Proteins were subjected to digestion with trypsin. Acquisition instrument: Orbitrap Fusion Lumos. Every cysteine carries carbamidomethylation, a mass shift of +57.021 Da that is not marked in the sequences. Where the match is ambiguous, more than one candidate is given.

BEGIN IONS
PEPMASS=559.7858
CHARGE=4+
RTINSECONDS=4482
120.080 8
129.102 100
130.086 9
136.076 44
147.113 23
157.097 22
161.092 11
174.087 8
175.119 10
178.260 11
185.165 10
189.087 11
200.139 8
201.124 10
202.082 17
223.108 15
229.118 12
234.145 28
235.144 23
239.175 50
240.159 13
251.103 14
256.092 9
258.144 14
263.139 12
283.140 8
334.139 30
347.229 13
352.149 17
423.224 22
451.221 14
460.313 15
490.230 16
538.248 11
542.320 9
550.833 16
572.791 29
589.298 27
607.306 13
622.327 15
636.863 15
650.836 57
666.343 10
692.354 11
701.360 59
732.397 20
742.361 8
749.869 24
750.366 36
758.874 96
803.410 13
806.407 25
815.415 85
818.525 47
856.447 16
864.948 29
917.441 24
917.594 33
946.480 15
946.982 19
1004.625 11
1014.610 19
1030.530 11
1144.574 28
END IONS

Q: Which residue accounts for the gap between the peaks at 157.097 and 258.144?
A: The interval measures 101.047 and matches threonine (T), residue mass 101.048.

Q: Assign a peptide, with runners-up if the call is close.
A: GVTSYVIDTGVNINHKDFEK [firm]

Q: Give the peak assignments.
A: 147.113 is y1; 423.224 is y3; 538.248 is y4; 666.343 is y5; 803.410 is y6; 917.441 is y7; 1030.530 is y8; 1144.574 is y9; 572.791 is y9++; 622.327 is y10++; 650.836 is y11++; 701.360 is y12++; 758.874 is y13++; 815.415 is y14++; 864.948 is y15++; 946.480 is y16++; 157.097 is b2; 258.144 is b3; 607.306 is b6; 130.086 is y1-NH3; 692.354 is y12-H2O++; 749.869 is y13-H2O++; 750.366 is y13-NH3++; 806.407 is y14-H2O++; 490.230 is b5-H2O; 589.298 is b6-H2O; 129.102 is a2; 161.092 is int(TS-CO); 189.087 is int(TS); 201.124 is int(VT); 223.108 is int(SY-CO); 229.118 is int(ID); 235.144 is int(YV-CO); 251.103 is int(SY); 263.139 is int(YV); 334.139 is int(TSY-H2O); 352.149 is int(TSY); 451.221 is int(VTSY); 120.080 is Imm-F; 136.076 is Imm-Y; 946.982 is y16++ isotope